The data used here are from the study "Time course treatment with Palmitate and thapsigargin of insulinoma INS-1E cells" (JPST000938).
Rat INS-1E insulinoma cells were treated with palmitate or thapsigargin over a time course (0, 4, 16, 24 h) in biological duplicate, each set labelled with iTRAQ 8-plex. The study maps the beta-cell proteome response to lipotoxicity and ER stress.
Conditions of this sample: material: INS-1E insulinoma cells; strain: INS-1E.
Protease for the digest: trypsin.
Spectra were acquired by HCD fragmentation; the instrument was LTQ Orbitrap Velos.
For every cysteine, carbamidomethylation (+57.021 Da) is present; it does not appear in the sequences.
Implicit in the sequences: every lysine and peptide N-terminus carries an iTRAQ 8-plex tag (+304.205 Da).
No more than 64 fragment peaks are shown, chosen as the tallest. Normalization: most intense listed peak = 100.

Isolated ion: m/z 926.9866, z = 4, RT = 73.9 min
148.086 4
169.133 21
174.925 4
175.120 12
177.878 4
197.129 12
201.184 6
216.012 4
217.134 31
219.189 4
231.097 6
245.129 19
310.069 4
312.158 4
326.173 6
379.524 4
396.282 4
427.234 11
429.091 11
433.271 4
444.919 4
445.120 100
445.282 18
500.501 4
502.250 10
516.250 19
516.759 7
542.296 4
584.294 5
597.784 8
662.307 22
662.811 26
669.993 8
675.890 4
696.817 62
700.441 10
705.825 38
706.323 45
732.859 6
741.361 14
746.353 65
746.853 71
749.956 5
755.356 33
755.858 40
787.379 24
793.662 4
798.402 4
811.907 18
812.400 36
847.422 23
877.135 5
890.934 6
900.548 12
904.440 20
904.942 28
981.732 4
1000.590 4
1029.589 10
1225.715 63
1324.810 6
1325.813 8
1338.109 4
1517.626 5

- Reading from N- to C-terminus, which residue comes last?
  R, arginine.

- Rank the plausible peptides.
  1. QGCHPFYESVIANPFVTEVPVESLAEVLLR [0.99]

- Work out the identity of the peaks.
  b10-NH3^2+ 746.853 | b10-H2O^2+ 746.353 | y11 1225.715 | b9-H2O^2+ 696.817 | b9^2+ iso1 706.323 | b10^2+ iso1 755.858 | b9^2+ 705.825 | b10^2+ 755.356 | internal PF-CO 217.134 | b13^2+ iso1 904.942 | b8^2+ iso1 662.811 | b4 787.379 | b12^2+ 847.422 | b8^2+ 662.307 | internal VP-CO 169.133 | b13^2+ 904.440 | internal PF 245.129 | b6^2+ 516.250 | b11^2+ 811.907 | internal VP 197.129 | y1 175.120 | y8 900.548 | y9 1029.589 | y6 700.441 | y12 iso1 1325.813 | b7^2+ 597.784 | b6^2+ iso1 516.759 | internal TE 231.097 | y12 1324.810 | internal EVP 326.173 | b1 433.271